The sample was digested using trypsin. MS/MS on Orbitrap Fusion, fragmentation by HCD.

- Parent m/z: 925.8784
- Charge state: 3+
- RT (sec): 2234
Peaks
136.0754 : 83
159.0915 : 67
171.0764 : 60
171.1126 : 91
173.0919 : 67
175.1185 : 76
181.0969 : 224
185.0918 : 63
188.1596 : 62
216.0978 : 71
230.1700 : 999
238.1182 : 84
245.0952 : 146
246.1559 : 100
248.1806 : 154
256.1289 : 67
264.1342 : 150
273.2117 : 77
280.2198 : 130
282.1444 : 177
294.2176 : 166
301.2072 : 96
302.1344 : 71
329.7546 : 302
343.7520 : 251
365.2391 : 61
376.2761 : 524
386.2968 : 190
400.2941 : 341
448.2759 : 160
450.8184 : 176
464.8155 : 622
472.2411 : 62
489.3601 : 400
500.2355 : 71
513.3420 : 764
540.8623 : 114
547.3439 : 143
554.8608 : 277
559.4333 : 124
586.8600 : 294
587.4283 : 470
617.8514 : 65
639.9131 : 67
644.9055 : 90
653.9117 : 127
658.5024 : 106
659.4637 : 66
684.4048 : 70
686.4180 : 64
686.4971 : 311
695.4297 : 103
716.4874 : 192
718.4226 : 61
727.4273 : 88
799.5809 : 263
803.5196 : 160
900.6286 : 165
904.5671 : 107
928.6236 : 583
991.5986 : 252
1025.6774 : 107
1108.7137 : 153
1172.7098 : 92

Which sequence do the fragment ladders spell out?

The neutral mass of the precursor (m/z 925.8784, 3+) is 2774.613 Da.

With water plus a proton (19.018) as the starting point, the y ladder from the C-terminus reads:
y1 376.2761: +357.2583 = K(+229.16)
y2 489.3601: +113.0840 = L/I
y4 659.4637: +170.1036 = a gap consistent with A + V, or G + L/I
y5 716.4874: +57.0237 = G
y6 803.5196: +87.0322 = S
y7 904.5671: +101.0475 = T
y8 991.5986: +87.0315 = S
From the final y ion to the full peptide (MH+): 1784.02 = a stretch that the mass alone does not identify

Reading the b ions from the N-terminus, with a proton (1.007) as the start:
b1 587.4283: +586.4210 = K(+229.16) with the terminal +229.16
b2 686.4971: +99.0688 = V
b3 799.5809: +113.0838 = L/I
b4 928.6236: +129.0427 = E
b5 1025.6774: +97.0538 = P
b6 1172.7098: +147.0324 = M(+15.99)

Between the cleavages of b 1172.7098 and y 991.5986, by the precursor mass: 612.32 = a stretch that the mass alone does not identify

These singly charged ions give only part of the sequence: (tmt)-K(tmt)VLEPM(ox)[gap 612.32]STSG[gap 170.1036]LK(tmt). Leu and Ile weigh the same, so both are written L.

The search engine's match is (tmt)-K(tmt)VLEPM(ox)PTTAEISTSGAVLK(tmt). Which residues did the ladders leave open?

Gap 612.32 -> PTTAEI (612.312)
Gap 170.1036 -> AV (170.106)
Calculated mass 2774.607 Da; observed 2774.613 Da.

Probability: 99%
Peak annotations: 171.1126 -> int AV, 173.0919 -> int TA, 216.0978 -> int SGA, 230.1700 -> whole tag, 245.0952 -> int PM(ox), 294.2176 -> b1++, 302.1344 -> int TAE, 343.7520 -> b2++, 376.2761 -> y1, 400.2941 -> b3++, 464.8155 -> b4++, 489.3601 -> y2, 500.2355 -> int PTTAE, 513.3420 -> b5++, 559.4333 -> a1, 586.8600 -> b6++, 587.4283 -> b1, 658.5024 -> a2, 659.4637 -> y4, 686.4971 -> b2, 716.4874 -> y5, 727.4273 -> b9-H2O++, 799.5809 -> b3, 803.5196 -> y6, 900.6286 -> a4, 904.5671 -> y7, 928.6236 -> b4, 991.5986 -> y8, 1025.6774 -> b5, 1108.7137 -> b6-CH4SO, 1172.7098 -> b6